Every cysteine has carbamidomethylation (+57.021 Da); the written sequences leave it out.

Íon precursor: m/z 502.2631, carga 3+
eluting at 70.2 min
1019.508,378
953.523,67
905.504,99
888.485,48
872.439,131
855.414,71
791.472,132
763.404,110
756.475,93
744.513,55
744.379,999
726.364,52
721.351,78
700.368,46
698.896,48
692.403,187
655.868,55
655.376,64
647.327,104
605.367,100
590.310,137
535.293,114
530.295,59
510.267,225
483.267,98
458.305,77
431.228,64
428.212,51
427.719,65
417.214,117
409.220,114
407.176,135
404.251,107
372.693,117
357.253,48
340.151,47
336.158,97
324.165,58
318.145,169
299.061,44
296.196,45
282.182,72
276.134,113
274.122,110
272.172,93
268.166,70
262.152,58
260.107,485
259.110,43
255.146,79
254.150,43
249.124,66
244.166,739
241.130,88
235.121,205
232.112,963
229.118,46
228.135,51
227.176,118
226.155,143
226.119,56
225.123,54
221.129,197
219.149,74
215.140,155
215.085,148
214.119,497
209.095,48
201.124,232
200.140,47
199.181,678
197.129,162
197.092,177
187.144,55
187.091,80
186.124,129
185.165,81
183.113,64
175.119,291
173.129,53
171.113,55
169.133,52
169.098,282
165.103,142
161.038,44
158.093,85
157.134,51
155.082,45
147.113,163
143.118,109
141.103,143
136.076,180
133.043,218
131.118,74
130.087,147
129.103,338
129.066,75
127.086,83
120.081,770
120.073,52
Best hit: IICVFQPHTFSR
Match probability: 0.99
Modifications: only the fixed ones
Elemental formula: C69H105N19O17S
Theoretical neutral mass: 1503.7657 Da
Matched intensity: 34%
Cleavages seen: 9 of 11
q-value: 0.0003
Measured neutral mass: 1503.767 Da
Order not fixed by the main ion series: C3-V4
Peaks accounted for: 175.119: y1, 262.152: y2, 409.220: y3, 510.267: y4, 647.327: y5, 324.165: y5^2, 744.379: y6, 372.693: y6^2, 872.439: y7, 1019.508: y8, 227.176: b2, 158.093: y1-NH3, 726.364: y6-H2O, 855.414: y7-NH3, 427.719: y7-H2O^2, 428.212: y7-NH3^2, 199.181: a2, 318.145: int. TFS-H2O, 336.158: int. TFS, 407.176: int. CVF, 120.081: imm(F), 133.043: imm(C(cam))

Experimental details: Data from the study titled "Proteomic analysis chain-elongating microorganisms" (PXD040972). Sample details: organism: Clostridium kluyveri-dominated enrichment culture; material: cell pellet; medium: mineral medium. Digestion was done with trypsin. The spectra come from Q Exactive, and fragmentation was by HCD.